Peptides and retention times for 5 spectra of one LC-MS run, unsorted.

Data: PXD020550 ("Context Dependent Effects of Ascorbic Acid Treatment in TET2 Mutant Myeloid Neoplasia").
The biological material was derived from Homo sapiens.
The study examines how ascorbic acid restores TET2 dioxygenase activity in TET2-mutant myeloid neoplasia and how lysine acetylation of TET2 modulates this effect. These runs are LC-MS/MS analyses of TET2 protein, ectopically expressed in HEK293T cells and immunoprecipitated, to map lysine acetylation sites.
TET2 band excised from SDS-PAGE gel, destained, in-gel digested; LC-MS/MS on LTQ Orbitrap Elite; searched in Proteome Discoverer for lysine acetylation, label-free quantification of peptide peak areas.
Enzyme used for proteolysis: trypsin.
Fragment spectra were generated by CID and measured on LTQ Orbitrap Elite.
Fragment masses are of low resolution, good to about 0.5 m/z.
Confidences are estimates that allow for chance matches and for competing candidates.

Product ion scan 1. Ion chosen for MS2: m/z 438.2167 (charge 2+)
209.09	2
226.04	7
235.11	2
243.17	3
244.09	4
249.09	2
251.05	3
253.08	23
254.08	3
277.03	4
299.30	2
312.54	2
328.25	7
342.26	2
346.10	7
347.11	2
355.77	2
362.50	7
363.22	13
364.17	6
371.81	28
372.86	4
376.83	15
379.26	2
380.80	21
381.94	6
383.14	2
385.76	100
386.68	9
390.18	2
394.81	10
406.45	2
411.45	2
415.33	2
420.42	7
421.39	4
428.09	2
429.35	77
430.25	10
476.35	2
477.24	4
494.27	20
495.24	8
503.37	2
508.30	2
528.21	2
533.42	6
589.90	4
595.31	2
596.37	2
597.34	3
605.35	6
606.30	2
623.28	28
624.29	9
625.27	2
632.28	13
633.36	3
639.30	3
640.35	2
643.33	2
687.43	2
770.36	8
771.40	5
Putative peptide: DKHLEFS, probable
Assignments: 385.76: b6++, 429.35: precursor-H2O++, 623.28: b5, 371.81: y6-H2O++, 253.08: y2, 380.80: y6++, 494.27: b4, 632.28: y5, 363.22: b3-H2O, 624.29: b5 isotope, 770.36: b6, 226.04: b2-H2O, 605.35: b5-H2O, 771.40: b6 isotope, 244.09: b2, 633.36: y5 isotope, 235.11: y2-H2O, 595.31: a5
RT: 21.1 min

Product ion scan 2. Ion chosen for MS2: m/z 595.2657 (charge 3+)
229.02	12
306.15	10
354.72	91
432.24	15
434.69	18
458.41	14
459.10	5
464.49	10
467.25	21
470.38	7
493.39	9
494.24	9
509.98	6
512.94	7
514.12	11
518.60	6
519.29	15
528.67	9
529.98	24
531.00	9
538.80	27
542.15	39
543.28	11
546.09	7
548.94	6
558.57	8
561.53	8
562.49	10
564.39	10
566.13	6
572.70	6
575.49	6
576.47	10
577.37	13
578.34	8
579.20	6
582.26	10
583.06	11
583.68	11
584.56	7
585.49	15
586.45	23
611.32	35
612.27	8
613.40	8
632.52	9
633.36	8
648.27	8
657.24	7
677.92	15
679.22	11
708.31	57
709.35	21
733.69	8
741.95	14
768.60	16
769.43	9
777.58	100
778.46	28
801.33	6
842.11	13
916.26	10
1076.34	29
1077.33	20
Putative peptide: HVQEYGSDC(+57.02)PPPNQR, confident
Assignments: 354.72: y6++, 708.31: y6, 611.32: y5, 1076.34: b9, 538.80: b9++, 709.35: y6 isotope, 1077.33: b9 isotope, 434.69: y7++, 514.12: y4, 306.15: y5++, 916.26: b8, 564.39: y10++, 494.24: b4, 612.27: y5 isotope, 657.24: b5, 801.33: b7
RT: 19.3 min

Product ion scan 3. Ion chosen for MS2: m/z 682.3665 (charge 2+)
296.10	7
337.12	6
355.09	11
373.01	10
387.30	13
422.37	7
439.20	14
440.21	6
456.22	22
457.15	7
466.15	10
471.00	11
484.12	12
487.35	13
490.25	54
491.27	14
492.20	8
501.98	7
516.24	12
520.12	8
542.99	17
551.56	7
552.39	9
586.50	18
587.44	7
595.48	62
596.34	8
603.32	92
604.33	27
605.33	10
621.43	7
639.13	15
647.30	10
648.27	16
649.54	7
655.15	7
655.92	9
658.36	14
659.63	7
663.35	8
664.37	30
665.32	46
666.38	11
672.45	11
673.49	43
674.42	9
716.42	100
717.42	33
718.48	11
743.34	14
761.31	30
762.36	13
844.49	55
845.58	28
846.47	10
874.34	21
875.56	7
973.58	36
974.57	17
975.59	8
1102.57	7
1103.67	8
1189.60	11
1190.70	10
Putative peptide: SSSEEKLLCLVR, confident
Assignments: 716.42: y6, 603.32: y5, 595.48: y10++ or b11++, 844.49: y7, 490.25: y4, 673.49: precursor-H2O++, 973.58: y8, 717.42: y6 isotope, 761.31: b7, 845.58: y7 isotope, 604.33: y5 isotope, 874.34: b8, 974.57: y8 isotope, 648.27: b6, 743.34: b7-H2O, 491.27: y4 isotope, 387.30: y3, 487.35: y8++, 762.36: b7 isotope, 1189.60: y10 or b11, 520.12: b5, 1102.57: y9
RT: 58.3 min

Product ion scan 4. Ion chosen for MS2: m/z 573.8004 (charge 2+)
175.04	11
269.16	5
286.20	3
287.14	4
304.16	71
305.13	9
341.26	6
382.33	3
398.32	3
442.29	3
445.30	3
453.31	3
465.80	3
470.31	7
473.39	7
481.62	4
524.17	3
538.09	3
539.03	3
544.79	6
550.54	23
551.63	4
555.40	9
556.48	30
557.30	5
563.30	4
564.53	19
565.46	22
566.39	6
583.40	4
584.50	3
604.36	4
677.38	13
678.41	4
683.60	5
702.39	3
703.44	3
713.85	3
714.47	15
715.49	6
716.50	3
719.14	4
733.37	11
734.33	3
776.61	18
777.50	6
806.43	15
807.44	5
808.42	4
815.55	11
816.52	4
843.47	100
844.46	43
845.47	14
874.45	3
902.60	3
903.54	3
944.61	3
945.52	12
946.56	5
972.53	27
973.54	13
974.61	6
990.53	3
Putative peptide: AIREIMEER, confident
Assignments: 843.47: b7, 304.16: y2, 844.46: b7 isotope, 972.53: b8, 806.43: y6, 714.47: b6, 677.38: y5, 973.54: b8 isotope, 945.52: y7-NH3, 175.04: y1, 555.40: a5, 470.31: b4, 341.26: b3, 715.49: b6 isotope, 807.44: y6 isotope, 946.56: y7-NH3 isotope, 287.14: y2-NH3, 583.40: b5, 678.41: y5 isotope, 286.20: y2-H2O, 453.31: b4-NH3, 442.29: a4
RT: 31.0 min

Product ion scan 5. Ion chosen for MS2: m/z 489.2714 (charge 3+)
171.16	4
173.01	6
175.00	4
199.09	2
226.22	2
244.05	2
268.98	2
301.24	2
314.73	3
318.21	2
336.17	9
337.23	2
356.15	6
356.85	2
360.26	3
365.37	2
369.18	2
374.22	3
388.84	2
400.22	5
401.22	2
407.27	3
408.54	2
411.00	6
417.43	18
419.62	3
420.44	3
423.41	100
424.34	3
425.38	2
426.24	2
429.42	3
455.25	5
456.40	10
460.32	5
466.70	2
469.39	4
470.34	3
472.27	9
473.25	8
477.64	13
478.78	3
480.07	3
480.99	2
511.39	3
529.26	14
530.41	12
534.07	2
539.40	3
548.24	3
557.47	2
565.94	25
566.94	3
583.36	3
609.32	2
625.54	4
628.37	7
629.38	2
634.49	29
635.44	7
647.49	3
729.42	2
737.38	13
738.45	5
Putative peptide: VVHASDKTVEVKPG, confident
Assignments: 423.41: y12+++, 634.49: y12++, 565.94: y11++, 529.26: y5, 737.38: b7, 456.40: y13+++, 336.17: b3, 628.37: y6, 173.01: y2, 400.22: y4, 738.45: b7 isotope, 171.16: a2, 407.27: b4, 609.32: b6, 729.42: y7, 301.24: y3, 629.38: y6 isotope, 199.09: b2
RT: 18.4 min